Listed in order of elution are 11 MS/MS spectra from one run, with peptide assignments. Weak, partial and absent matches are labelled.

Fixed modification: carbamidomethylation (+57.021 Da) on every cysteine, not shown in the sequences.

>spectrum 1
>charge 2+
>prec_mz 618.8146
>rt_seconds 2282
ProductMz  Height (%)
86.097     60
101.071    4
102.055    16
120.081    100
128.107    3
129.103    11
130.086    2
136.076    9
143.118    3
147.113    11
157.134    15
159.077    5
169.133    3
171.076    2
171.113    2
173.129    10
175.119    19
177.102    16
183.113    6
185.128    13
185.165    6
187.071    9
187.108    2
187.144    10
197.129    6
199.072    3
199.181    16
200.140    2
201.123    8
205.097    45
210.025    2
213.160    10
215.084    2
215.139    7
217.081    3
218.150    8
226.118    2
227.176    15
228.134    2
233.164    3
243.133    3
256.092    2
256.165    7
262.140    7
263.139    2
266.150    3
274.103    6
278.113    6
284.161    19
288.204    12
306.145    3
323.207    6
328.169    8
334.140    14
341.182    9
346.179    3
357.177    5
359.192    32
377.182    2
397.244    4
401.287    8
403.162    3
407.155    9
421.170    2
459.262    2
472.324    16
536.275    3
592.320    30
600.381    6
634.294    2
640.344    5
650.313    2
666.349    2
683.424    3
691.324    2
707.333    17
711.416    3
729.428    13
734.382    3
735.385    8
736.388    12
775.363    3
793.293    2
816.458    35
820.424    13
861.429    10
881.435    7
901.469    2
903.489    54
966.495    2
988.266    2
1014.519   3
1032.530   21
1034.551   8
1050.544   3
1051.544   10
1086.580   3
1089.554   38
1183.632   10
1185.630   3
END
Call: FGESST[Formyl]QALIR, highly likely, 90%
Modifications: formylation on T6; Elemental formula: C53H85N15O19; Protein: Phycobiliprotein ApcE (apcE, Q55544); Measured neutral mass: 1235.615 Da
Marked peaks: 120.081 = imm F | 86.097 = imm L/I | 903.489 = y8+ | 205.097 = b2+ | 1089.554 = y10+ | 816.458 = y7+ | 1032.530 = y9+ | 175.119 = y1+ | 472.324 = y4+ | 177.102 = a2+ | 199.181 = int. LI-CO | 102.055 = imm E | 157.134 = int. AL-CO | 227.176 = int. LI | 334.140 = b3+ | 185.128 = int. AL | 729.428 = y6+ | 288.204 = y2+ | 187.071 = int. GE | 401.287 = y3+ | 600.381 = y5+ | 274.103 = int. GES | 159.077 = int. GE-CO | 101.071 = imm Q | 711.416 = y6-H2O+ | 536.275 = y10-H2O++ | 217.081 = int. ES | 403.162 = b4-H2O+ | 306.145 = a3+ | 199.072 = int. ES-H2O | 1014.519 = y9-H2O+ | 421.170 = b4+ | 256.092 = int. GES-H2O

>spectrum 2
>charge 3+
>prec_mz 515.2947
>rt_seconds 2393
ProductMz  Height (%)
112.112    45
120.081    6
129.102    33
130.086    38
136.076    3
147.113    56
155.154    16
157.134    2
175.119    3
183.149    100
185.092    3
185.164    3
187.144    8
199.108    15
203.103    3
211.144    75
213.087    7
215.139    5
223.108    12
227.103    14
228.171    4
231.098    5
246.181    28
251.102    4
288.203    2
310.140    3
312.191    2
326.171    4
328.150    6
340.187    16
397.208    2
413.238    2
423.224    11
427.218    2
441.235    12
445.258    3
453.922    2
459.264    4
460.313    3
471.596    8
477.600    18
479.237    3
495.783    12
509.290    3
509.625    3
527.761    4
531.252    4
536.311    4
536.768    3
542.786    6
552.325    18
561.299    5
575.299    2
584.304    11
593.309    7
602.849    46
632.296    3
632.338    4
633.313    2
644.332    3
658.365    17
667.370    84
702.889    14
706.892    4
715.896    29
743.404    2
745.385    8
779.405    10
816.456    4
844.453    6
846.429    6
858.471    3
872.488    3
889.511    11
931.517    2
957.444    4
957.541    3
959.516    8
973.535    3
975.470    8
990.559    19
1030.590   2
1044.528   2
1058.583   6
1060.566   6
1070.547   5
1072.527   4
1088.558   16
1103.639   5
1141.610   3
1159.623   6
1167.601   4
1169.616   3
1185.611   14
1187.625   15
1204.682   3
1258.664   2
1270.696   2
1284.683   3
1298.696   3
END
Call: [Delta:H(2)C(2)]-IAETLTGSRETIVK, more likely than not, 75% / other, less likely, 25%
Measured neutral mass: 1542.862 Da
Marked peaks: 183.149 = a2+ | 667.370 = y12++ | 211.144 = b2+ | 147.113 = y1+ | 602.849 = y11++ | 112.112 = a1+ | 130.086 = y1-NH3+ | 129.102 = y1-H2O+ | 246.181 = y2+ | 990.559 = y9+ | 552.325 = y10++ | 658.365 = y12-H2O++ | 340.187 = b3+ | 1185.611 = b11+ | 702.889 = y13++ | 495.783 = y9++ | 441.235 = b4+ | 423.224 = b4-H2O+ | 584.304 = b11-H2O++ | 889.511 = y8+ | 187.144 = int. TL-CO | 593.309 = b11++ | 213.087 = int. ET-H2O | 542.786 = b10++ | 215.139 = int. TL | 231.098 = int. ET | 1103.639 = y10+ | 1167.601 = b11-H2O+ | 228.171 = y2-H2O+ | 536.311 = b5-H2O+ | 1204.682 = y11+ | 460.313 = y4+ | 509.625 = prec-H2O+++ 13C | 203.103 = int. ET-CO | 973.535 = y9-NH3+ | 872.488 = y8-NH3+ | 1298.696 = b12+ | 509.290 = prec-H2O+++ | 445.258 = y8++ | 1270.696 = a12+ | 413.238 = a4+ | 312.191 = a3+

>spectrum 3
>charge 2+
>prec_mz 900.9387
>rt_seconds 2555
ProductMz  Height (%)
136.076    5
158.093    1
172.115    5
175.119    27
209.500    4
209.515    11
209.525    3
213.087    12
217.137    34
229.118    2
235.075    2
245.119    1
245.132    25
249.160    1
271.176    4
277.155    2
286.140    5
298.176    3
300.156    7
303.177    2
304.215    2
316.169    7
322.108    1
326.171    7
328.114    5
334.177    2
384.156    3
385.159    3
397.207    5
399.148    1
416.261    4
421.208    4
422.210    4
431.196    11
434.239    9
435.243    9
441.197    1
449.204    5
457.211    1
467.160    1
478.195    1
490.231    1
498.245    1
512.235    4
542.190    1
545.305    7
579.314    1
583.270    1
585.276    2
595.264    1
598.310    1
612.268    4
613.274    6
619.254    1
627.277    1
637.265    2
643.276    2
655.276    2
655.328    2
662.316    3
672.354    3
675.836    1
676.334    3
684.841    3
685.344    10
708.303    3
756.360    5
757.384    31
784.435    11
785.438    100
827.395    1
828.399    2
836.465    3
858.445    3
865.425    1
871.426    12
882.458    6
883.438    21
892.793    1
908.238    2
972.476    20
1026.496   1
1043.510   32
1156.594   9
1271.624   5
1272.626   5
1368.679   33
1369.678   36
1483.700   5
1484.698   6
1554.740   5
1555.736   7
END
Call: MLADPDIATNPDELQR picked at isotope +2, almost certain, 99%
Modifications: none; Elemental formula: C75H123N21O28S; Protein: Peptide chain release factor 1 (prfA, P74707); Measured neutral mass: 1799.863 Da (M+2 peak)
Marked peaks: 1369.678 = y12+ 13C | 217.137 = a2+ | 1368.679 = y12+ | 1043.510 = y9+ | 757.384 = y6+ | 175.119 = y1+ | 245.132 = b2+ | 972.476 = y8+ | 871.426 = y7+ | 213.087 = int. DP | 431.196 = b4+ | 685.344 = y12++ 13C | 1156.594 = y10+ | 316.169 = b3+ | 545.305 = y4+ | 326.171 = int. PDI | 1555.736 = y14+ 13C | 300.156 = int. LAD | 1484.698 = y13+ 13C | 328.114 = int. DPD | 1554.740 = y14+ | 1483.700 = y13+ | 1272.626 = y11+ 13C | 397.207 = int. LADP | 1271.624 = y11+ | 756.360 = b7+ | 416.261 = y3+ | 676.334 = y12-NH3++ | 684.841 = y12++ | 643.276 = b6+ | 229.118 = int. DI | 303.177 = y2+ | 828.399 = b8+ 13C | 158.093 = y1-NH3+ | 399.148 = int. ADPD | 583.270 = int. PDELQ | 441.197 = int. DPDI | 827.395 = b8+ | 675.836 = y12-H2O++

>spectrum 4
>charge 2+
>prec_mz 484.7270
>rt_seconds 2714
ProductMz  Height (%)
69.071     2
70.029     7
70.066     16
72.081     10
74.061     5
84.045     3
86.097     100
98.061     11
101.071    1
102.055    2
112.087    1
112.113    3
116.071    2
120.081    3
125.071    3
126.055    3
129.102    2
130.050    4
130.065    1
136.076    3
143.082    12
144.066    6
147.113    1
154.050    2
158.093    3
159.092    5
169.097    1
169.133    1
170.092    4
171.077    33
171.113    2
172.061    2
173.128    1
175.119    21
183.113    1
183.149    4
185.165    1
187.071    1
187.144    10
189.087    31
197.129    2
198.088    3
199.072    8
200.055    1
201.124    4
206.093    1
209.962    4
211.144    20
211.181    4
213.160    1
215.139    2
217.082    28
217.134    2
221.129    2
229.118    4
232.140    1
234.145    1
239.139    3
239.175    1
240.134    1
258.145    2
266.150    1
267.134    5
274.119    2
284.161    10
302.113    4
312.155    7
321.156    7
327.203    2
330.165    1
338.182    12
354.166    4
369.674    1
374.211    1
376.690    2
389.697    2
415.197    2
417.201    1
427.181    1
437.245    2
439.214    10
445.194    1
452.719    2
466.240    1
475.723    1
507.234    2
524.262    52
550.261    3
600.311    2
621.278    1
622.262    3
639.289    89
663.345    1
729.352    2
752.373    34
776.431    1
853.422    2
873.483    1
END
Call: N[Deamidated]TIDWYR, almost certain, 99%
Modifications: deamidation on N1; Elemental formula: C44H61N11O14; Protein: GDP-L-fucose synthase (fcl, P72585); Measured neutral mass: 967.439 Da
Marked peaks: 86.097 = imm L/I | 639.289 = y4+ | 524.262 = y3+ | 752.373 = y5+ | 189.087 = a2+ | 217.082 = b2+ | 175.119 = y1+ | 338.182 = y2+ | 187.144 = int. TI-CO | 199.072 = b2-H2O+ | 312.155 = b3-H2O+ | 321.156 = y2-NH3+ | 159.092 = imm W | 74.061 = imm T | 201.124 = int. ID-CO | 229.118 = int. ID | 302.113 = int. DW | 622.262 = y4-NH3+ | 136.076 = imm Y | 158.093 = y1-NH3+ | 215.139 = int. TI | 507.234 = y3-NH3+ | 415.197 = int. IDW | 376.690 = y5++ | 853.422 = y6+ | 197.129 = int. TI-H2O | 274.119 = int. DW-CO | 417.201 = a4+ | 200.055 = b2-NH3+ | 427.181 = b4-H2O+ | 330.165 = b3+ | 621.278 = y4-H2O+ | 475.723 = prec-H2O++ | 112.087 = imm R-NH3 | 445.194 = b4+

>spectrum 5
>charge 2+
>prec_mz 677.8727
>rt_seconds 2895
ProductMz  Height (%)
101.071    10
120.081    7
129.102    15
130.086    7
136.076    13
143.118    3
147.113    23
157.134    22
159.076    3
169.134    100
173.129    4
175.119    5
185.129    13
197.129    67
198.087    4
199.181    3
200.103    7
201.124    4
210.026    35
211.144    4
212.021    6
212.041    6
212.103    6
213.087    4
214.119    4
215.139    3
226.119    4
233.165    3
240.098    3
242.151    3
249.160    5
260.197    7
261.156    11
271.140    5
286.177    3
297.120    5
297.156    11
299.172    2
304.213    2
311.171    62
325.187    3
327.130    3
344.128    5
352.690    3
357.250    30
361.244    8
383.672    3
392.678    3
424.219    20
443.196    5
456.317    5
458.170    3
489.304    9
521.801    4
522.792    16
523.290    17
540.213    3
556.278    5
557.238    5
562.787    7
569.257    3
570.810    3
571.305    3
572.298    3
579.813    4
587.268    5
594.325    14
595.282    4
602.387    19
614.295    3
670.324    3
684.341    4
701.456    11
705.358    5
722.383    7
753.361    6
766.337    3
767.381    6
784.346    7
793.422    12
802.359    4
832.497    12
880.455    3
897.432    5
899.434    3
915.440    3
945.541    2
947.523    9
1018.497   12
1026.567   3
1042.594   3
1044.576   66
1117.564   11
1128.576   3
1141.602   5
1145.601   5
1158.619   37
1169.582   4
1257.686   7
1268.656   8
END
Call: PVNPDMVLQTIK, almost certain, 99%
Modifications: none; Elemental formula: C60H103N15O18S; Protein: PatA subfamily (sll0038, Q55448); Measured neutral mass: 1353.731 Da
Marked peaks: 169.134 = a2+ | 197.129 = b2+ | 1044.576 = y9+ | 311.171 = b3+ | 1158.619 = y10+ | 147.113 = y1+ | 602.387 = y5+ | 523.290 = y9++ 13C | 522.792 = y9++ | 129.102 = y1-H2O+ | 832.497 = y7+ | 701.456 = y6+ | 101.071 = imm Q | 489.304 = y4+ | 947.523 = y8+ | 361.244 = y3+ | 260.197 = y2+ | 130.086 = y1-NH3+ | 1257.686 = y11+ | 753.361 = b7+ | 212.103 = int. NP | 556.278 = int. PDMVL | 1141.602 = y10-NH3+ | 443.196 = int. PDMV | 344.128 = int. PDM | 214.119 = int. VN | 213.087 = int. PD | 684.341 = int. PDMVLQ | 579.813 = y10++ | 215.139 = int. TI | 327.130 = int. NPD | 458.170 = int. NPDM | 242.151 = int. LQ | 571.305 = y10-NH3++ | 570.810 = y10-H2O++ | 1026.567 = y9-H2O+

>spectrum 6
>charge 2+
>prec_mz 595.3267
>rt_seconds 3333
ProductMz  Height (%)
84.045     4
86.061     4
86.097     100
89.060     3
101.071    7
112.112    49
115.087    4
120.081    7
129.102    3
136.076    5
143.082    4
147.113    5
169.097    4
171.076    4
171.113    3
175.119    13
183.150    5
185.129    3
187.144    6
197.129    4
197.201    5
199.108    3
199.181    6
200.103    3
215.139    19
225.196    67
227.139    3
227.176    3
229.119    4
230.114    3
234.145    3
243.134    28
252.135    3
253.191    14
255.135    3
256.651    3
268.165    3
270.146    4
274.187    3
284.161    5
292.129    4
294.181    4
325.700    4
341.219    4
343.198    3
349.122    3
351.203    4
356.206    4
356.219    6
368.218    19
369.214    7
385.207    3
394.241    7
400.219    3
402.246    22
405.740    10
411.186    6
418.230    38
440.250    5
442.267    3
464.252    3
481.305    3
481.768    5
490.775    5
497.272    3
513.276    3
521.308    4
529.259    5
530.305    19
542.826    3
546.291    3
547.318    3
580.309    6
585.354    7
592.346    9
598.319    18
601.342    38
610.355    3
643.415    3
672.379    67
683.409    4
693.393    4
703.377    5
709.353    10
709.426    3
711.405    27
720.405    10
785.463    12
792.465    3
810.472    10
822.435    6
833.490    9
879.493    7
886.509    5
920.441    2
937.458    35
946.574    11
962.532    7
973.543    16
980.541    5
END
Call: [Delta:H(2)C(2)]-IIDIYQPSSK, more likely than not, 80% / other, less likely, 20%
Measured neutral mass: 1188.639 Da
Marked peaks: 86.097 = imm L/I | 225.196 = a2+ | 112.112 = a1+ | 418.230 = y4+ | 937.458 = y8+ | 368.218 = b3+ | 253.191 = b2+ | 709.353 = y6+ | 101.071 = imm Q | 822.435 = y7+ | 147.113 = y1+ | 529.259 = y5-NH3+ | 136.076 = imm Y | 84.045 = imm Q-NH3 | 400.219 = y4-H2O+ | 129.102 = y1-H2O+ | 481.305 = b4+ | 546.291 = y5+ | 234.145 = y2+ | 920.441 = y8-NH3+

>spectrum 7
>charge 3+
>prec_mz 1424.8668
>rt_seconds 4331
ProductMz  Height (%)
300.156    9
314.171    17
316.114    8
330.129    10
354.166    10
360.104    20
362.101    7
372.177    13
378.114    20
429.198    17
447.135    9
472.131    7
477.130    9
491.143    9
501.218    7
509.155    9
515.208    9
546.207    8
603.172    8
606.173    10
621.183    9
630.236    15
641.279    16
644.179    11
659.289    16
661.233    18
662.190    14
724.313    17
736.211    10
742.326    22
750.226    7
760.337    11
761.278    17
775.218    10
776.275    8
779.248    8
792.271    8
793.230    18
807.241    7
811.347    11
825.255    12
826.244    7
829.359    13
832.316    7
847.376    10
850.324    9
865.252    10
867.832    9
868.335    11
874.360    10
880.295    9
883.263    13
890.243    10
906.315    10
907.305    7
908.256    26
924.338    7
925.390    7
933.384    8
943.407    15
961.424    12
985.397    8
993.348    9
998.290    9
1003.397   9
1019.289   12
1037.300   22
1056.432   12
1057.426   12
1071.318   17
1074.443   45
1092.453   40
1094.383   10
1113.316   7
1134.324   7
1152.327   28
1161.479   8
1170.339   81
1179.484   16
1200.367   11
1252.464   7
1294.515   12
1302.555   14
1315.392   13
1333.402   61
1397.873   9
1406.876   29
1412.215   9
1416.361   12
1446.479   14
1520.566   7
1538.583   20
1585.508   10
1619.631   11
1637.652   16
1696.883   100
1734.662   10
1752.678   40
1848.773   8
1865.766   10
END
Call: EIEEGTTSNMSDEDVDIAELMDGDDNLYGDDGSDDMDED picked at isotope +1, almost certain, 98%
Modifications: none; Elemental formula: C167H251N41O84S3; Protein: Ssl0242 protein (ssl0242, P74470); Measured neutral mass: 4271.579 Da (M+1 peak)
Marked peaks: 1170.339 = y11+ | 1333.402 = y12+ | 1074.443 = b10-H2O+ | 1752.678 = b16+ | 1092.453 = b10+ | 1152.327 = y11-H2O+ | 742.326 = b7-H2O+ | 360.104 = y3-H2O+ | 378.114 = y3+ | 1538.583 = b14+ | 429.198 = int. IEEG | 314.171 = int. IAE | 1637.652 = b15+ | 659.289 = b6+ | 1179.484 = b11+ | 641.279 = b6-H2O+ | 943.407 = b9-H2O+ | 1446.479 = y13+ | 372.177 = b3+ | 1315.392 = y12-H2O+ | 883.263 = y8+ | 829.359 = b8-H2O+ | 1294.515 = b12+ | 1619.631 = b15-H2O+ | 760.337 = b7+ | 1734.662 = b16-H2O+ | 330.129 = int. DVD | 1865.766 = b17+ | 606.173 = y5-H2O+ | 354.166 = b3-H2O+ | 847.376 = b8+ | 865.252 = y8-H2O+ | 447.135 = int. SDED | 998.290 = y9+ | 300.156 = int. DIA | 491.143 = y4-H2O+ | 509.155 = y4+ | 477.130 = int. DDMD | 316.114 = int. EEG | 1161.479 = b11-H2O+ | 501.218 = b4+ | 826.244 = y7+ | 1113.316 = y10+ | 362.101 = int. DDM | 1520.566 = b14-H2O+

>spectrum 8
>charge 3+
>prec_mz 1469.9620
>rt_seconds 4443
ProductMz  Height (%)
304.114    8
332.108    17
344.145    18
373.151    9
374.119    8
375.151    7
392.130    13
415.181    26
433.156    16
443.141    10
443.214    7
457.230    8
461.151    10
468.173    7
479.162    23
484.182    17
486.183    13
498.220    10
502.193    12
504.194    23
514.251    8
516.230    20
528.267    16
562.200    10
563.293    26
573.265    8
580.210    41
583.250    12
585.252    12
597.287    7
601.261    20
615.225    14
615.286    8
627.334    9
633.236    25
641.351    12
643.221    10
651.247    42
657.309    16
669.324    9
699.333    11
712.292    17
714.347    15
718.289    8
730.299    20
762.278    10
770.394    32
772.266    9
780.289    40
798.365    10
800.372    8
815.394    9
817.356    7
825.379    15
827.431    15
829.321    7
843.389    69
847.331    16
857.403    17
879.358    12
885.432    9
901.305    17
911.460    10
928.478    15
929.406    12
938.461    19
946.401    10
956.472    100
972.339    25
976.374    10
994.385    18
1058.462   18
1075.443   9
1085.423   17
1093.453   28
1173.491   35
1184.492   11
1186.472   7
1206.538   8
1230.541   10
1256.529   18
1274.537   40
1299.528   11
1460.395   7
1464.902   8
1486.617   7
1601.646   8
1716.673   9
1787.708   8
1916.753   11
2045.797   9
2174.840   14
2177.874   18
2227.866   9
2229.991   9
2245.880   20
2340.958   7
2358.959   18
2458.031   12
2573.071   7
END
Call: EWADVELLPEGSLSQTEEDTPDDDAEEEAIVDVEATSDEE picked at isotope +1, highly likely, 90%
Modifications: none; Elemental formula: C183H276N42O84; Protein: Trigger factor (tig, Q55511); Measured neutral mass: 4406.864 Da (M+1 peak)
Marked peaks: 956.472 = b8+ | 843.389 = b7+ | 651.247 = y6+ | 580.210 = y5+ | 780.289 = y7+ | 1093.453 = y10+ | 415.181 = int. ADVE | 633.236 = y6-H2O+ | 479.162 = y4+ | 730.299 = b6+ | 601.261 = b5+ | 938.461 = b8-H2O+ | 2177.874 = y20+ | 344.145 = int. DVE | 994.385 = y9+ | 484.182 = b4-H2O+ | 712.292 = b6-H2O+ | 332.108 = int. SDE | 433.156 = int. TSDE | 928.478 = a8+ | 825.379 = b7-H2O+ | 392.130 = y3+ | 502.193 = b4+ | 583.250 = b5-H2O+ | 879.358 = y8+ | 643.221 = int. PDDDAE | 976.374 = y9-H2O+ | 443.141 = int. PDDD | 562.200 = y5-H2O+ | 762.278 = y7-H2O+ | 461.151 = y4-H2O+ | 815.394 = a7+ | 2229.991 = b20+ | 1075.443 = y10-H2O+ | 373.151 = int. WAD | 457.230 = int. DVEL | 1206.538 = y11+ | 573.265 = a5+ | 304.114 = int. TSD | 374.119 = y3-H2O+ | 375.151 = int. ATSD | 443.214 = int. EEAI

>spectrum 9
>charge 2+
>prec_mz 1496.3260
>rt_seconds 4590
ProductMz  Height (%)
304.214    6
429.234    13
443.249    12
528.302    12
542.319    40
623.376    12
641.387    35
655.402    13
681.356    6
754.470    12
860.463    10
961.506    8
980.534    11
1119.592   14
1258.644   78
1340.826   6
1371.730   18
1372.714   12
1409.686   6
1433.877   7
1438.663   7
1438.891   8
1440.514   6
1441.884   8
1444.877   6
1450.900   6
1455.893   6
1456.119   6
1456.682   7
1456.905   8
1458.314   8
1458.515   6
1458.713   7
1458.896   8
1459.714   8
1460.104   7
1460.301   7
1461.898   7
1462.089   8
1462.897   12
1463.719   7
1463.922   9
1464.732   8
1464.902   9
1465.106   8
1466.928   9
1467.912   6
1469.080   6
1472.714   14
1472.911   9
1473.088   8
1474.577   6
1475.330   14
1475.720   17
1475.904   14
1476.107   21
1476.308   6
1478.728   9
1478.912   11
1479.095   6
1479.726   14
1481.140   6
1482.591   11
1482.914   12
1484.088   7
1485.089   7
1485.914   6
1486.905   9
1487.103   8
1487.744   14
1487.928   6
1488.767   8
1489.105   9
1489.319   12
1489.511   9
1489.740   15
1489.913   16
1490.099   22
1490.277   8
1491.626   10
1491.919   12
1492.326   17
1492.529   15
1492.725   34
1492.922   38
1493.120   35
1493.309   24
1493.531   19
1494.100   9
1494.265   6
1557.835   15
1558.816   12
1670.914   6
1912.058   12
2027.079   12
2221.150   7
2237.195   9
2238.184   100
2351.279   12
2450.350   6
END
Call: VDTLIVIPNN[Deamidated]QLLSVIPAETPLQEAFR, highly likely, 85% / other, less likely, 15%
Modifications: deamidation on N10; Elemental formula: C136H223N33O42; Protein: Cell division protein FtsZ (ftsZ, P73456); Measured neutral mass: 2990.637 Da
Marked peaks: 2238.184 = y20+ | 1258.644 = y11+ | 542.319 = b5+ | 641.387 = b6+ | 1371.730 = y12+ | 1557.835 = y14+ | 1119.592 = y20++ | 429.234 = b4+ | 443.249 = int. DTLI | 1912.058 = y17+ | 2351.279 = y21+ | 754.470 = b7+ | 2027.079 = y18+ | 623.376 = b6-H2O+ | 860.463 = y7+ | 961.506 = y8+ | 2221.150 = y20-NH3+ | 2450.350 = y22+ | 681.356 = int. PNN[Deamidated]QLL | 1670.914 = y15+

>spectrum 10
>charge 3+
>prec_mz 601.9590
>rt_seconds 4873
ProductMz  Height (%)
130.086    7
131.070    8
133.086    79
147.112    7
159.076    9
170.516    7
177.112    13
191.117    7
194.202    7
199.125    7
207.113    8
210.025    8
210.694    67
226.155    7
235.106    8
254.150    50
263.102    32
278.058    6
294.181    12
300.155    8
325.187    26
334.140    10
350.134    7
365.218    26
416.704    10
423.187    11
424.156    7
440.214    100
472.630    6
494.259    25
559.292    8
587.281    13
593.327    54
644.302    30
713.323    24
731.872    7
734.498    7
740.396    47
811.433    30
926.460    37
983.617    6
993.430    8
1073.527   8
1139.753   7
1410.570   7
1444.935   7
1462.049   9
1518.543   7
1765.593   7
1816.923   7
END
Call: [Delta:H(2)C(2)]-INADFGSFDAFVEAFK, highly likely, 90%
Modifications: an acetaldehyde adduct on the N-terminus; Protein: Superoxide dismutase [Fe] (sodB, P77968); Measured neutral mass: 1802.855 Da
Marked peaks: 440.214 = b4+ | 593.327 = y5+ | 254.150 = b2+ | 740.396 = y6+ | 926.460 = y8+ | 263.102 = int. DF | 811.433 = y7+ | 644.302 = b6+ | 365.218 = y3+ | 325.187 = b3+ | 494.259 = y4+ | 713.323 = b7-H2O+ | 587.281 = b5+ | 294.181 = y2+ | 423.187 = b4-NH3+ | 334.140 = int. ADF | 235.106 = int. SF | 993.430 = b9+ | 300.155 = int. VEA | 207.113 = int. SF-CO | 1073.527 = y9+ | 147.112 = y1+ | 226.155 = a2+ | 350.134 = int. SFD | 130.086 = y1-NH3+

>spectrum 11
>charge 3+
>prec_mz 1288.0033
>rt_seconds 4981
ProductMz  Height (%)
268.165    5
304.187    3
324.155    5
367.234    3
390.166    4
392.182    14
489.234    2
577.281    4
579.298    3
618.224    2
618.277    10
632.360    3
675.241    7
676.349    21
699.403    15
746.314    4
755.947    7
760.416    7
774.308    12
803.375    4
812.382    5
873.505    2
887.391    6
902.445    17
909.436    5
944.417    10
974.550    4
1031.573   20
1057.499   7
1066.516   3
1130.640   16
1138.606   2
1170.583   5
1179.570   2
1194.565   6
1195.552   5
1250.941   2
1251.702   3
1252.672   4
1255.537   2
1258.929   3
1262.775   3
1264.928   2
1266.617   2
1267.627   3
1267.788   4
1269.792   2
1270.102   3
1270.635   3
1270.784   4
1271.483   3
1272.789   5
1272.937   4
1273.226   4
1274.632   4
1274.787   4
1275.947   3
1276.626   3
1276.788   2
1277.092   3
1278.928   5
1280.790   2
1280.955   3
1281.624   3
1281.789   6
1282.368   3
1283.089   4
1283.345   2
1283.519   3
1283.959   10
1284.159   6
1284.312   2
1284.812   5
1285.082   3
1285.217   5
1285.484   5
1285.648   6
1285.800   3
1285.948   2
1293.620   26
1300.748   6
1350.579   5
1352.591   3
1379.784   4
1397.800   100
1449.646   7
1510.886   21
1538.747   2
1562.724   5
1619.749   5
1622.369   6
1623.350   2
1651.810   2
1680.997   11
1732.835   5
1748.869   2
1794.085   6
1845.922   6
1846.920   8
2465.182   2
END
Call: DLYPEPPPPGMVPSCSEGGVLGILPGIVGTIQATEALK picked at isotope +2, highly likely, 90%
Modifications: only the fixed ones; Elemental formula: C173H279N41O54S2; Protein: Probable adenylyltransferase/sulfurtransferase MoeZ (moeB, P74344); Measured neutral mass: 3860.988 Da (M+2 peak)
Marked peaks: 1397.800 = y14+ | 1293.620 = b12+ | 1510.886 = y15+ | 1031.573 = y10+ | 1130.640 = y11+ | 699.403 = y14++ | 392.182 = b3+ | 1680.997 = y17+ | 618.277 = b5+ | 755.947 = y15++ | 760.416 = y7+ | 1794.085 = y18+ | 1300.748 = y13+ | 268.165 = int. LPG | 324.155 = int. PEP | 909.436 = b8+ | 812.382 = b7+ | 1379.784 = y14-H2O+ | 974.550 = y9+ | 577.281 = int. PPPPGM | 390.166 = int. YPE | 367.234 = int. PGIV | 632.360 = y6+ | 579.298 = int. PPPGMV | 489.234 = b4+ | 873.505 = y8+

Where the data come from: Sample species: Synechocystis sp. PCC 6803 substr. GT-I. Proteins were digested with trypsin. MS/MS on Q Exactive HF, fragmentation by HCD.